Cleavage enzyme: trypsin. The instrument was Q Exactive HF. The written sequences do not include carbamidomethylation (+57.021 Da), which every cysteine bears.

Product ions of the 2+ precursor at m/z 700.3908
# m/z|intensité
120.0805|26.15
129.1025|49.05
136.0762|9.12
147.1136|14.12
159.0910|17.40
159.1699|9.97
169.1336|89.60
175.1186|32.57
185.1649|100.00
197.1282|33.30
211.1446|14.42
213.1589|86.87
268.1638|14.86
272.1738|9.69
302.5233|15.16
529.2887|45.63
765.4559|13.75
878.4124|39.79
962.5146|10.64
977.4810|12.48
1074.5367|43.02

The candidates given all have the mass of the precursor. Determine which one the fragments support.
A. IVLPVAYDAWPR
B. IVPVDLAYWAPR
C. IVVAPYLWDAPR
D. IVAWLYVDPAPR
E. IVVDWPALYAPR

Chosen: A (IVLPVAYDAWPR). Matched b and y ions by option: 7 for A, 4 for B, 3 for C, 3 for D and 3 for E.

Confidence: 99%
Peak assignments:
  185.16 a2
  169.13 internal PV-CO
  213.16 b2
  529.29 y4
  1074.54 y9
  878.41 y7
  197.13 internal PV
  175.12 y1
  159.09 immonium W
  268.16 internal PVA
  211.14 internal LP
  977.48 y8
  272.17 y2
  136.08 immonium Y